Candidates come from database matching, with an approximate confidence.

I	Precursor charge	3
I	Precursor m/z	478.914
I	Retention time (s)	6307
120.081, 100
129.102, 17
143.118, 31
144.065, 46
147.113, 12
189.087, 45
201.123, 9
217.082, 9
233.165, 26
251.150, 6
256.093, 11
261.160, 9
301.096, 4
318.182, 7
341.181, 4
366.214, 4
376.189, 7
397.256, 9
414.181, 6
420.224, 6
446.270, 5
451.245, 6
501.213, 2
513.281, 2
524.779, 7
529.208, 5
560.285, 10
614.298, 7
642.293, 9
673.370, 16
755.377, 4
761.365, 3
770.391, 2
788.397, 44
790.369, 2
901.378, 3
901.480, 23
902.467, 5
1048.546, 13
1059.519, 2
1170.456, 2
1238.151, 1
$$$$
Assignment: DTGIFLDLM[+31.9898]HLK
Probability: 0.90
Formula: C64H103N15O20S
Theoretical neutral mass: 1433.7225 Da
Cleavages seen: 8 of 11
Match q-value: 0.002
From protein: X-ray repair cross-complementing protein 6 (XRCC6, P12956)
Location: 195-206
Taxon: Homo sapiens
Observed mass: 1433.720 Da
Labelled peaks: 120.081 = immonium F; 129.102 = y1-H2O; 147.113 = y1; 189.087 = a2; 217.082 = b2; 233.165 = IF-CO internal; 251.150 = HL internal; 256.093 = b3-H2O; 261.160 = IF internal; 301.096 = M[+31.9898]H internal; 318.182 = GIF internal; 376.189 = FLD internal; 397.256 = y3; 414.181 = LM[+31.9898]H internal; 451.245 = y7^2; 524.779 = y8^2; 529.208 = DLM[+31.9898]H internal; 560.285 = y4; 673.370 = y5; 770.391 = y6-H2O; 788.397 = y6; 901.480 = y7; 1048.546 = y8

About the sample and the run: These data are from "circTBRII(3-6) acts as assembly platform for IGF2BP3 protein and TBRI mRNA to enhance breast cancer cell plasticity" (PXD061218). Source organism: Homo sapiens. Sample details: strain: MDA-MB-231; material: cell lysate; extract: RNA pull-down with biotinylated antisense probe, on-bead tryptic digest. The protease used was trypsin. Acquired on Orbitrap Exploris 480 with HCD.